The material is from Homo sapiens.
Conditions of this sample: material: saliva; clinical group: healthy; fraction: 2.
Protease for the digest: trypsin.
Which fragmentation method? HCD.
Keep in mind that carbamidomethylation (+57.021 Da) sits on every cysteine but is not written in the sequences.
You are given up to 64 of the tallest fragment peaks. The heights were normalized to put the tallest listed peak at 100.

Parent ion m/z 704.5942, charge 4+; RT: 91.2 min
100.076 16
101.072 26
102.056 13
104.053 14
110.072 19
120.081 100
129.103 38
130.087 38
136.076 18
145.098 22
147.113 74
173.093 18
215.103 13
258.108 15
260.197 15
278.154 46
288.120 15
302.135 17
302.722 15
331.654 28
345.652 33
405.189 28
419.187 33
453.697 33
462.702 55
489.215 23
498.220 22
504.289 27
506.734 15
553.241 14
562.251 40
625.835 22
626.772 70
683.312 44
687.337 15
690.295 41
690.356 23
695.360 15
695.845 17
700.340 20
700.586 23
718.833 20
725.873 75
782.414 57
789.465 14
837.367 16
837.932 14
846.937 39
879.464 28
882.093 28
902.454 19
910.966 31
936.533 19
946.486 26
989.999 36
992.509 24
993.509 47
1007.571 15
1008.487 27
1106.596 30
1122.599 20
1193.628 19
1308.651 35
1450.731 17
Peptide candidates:
* ATGHGEHFSAQELAEQDAFLREIMK (99%)
Theoretical neutral mass: 2814.3395 Da
Mass error: +2.9 ppm
Bonds covered: 17 of 24
Source protein: Uridylate-specific endoribonuclease (ENDOU, P21128)
Residues: 212-236
Taxon: Homo sapiens
Stretches of unproven order: A1-T2, G3-E6, L20-I23
Annotated peaks: 147.11 -> y1 +K, 278.15 -> y2 +M, 789.47 -> y6, 936.53 -> y7 +F, 1007.57 -> y8 +A, 504.29 -> y8^2, 1122.60 -> y9 +D, 625.84 -> y10^2 +Q, 690.36 -> y11^2 +E, 1450.73 -> y12 +A, 725.87 -> y12^2, 782.41 -> y13^2 +L, 846.94 -> y14^2 +E, 910.97 -> y15^2 +Q, 946.49 -> y16^2 +A, 990.00 -> y17^2 +S, 173.09 -> b2 +AT, 553.24 -> b6, 690.30 -> b7 +H, 345.65 -> b7^2, 837.37 -> b8 +F, 419.19 -> b8^2, 462.70 -> b9^2 +S, 498.22 -> b10^2 +A, 562.25 -> b11^2 +Q, 626.77 -> b12^2 +E, 683.31 -> b13^2 +L, 718.83 -> b14^2 +A, 129.10 -> y1-H2O, 130.09 -> y1-NH3, 837.93 -> y14-H2O^2, 902.45 -> y15-NH3^2, 453.70 -> b9-H2O^2, 489.22 -> b10-H2O^2, 145.10 -> a2, 700.34 -> prec-NH3^4, 258.11 -> internal QE, 101.07 -> Imm-Q, 102.06 -> Imm-E, 104.05 -> Imm-M, 110.07 -> Imm-H, 120.08 -> Imm-F, 700.59 -> prec-NH3^4 isotope